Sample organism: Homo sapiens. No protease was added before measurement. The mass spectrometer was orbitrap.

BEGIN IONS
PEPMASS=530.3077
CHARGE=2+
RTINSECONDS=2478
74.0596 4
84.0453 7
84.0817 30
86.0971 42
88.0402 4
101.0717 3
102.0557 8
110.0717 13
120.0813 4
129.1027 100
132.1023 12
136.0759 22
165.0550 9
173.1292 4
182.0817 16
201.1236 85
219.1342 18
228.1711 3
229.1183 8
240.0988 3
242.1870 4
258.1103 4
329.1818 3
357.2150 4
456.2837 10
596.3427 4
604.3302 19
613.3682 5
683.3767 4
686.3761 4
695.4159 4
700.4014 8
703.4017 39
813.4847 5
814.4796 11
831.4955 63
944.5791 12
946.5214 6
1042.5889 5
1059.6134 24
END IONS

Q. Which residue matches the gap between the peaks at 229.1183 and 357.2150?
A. The gap is 128.0967, which matches lysine (K), residue mass 128.0950.

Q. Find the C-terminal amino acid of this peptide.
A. Leucine or isoleucine [L/I].

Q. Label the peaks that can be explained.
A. 132.1023 -> y1 +L; 219.1342 -> y2 +S; 604.3302 -> y5 +KEQ; 703.4017 -> y6 +V; 831.4955 -> y7 +K; 944.5791 -> y8 +I; 229.1183 -> b2 +DI; 357.2150 -> b3 +K; 456.2837 -> b4 +V; 329.1818 -> y3-18; 686.3761 -> y6-17; 813.4847 -> y7-18; 814.4796 -> y7-17; 695.4159 -> b6-18; 88.0402 -> a1; 201.1236 -> a2; 1059.6134 -> precursor; 228.1711 -> KV internal; 240.0988 -> EQ-18 internal; 242.1870 -> IK internal; 258.1103 -> EQ internal; 84.0453 -> immonium E-18; 84.0817 -> immonium K-17; 86.0971 -> immonium L/I; 101.0717 -> immonium Q; 102.0557 -> immonium E

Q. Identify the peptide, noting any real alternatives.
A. DIKVKEQSL
Estimated confidence: very high, 99%
Next best: none

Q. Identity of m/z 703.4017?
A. m/z 703.4017: y6, the last 6 residues (VKEQSL), charge 1+.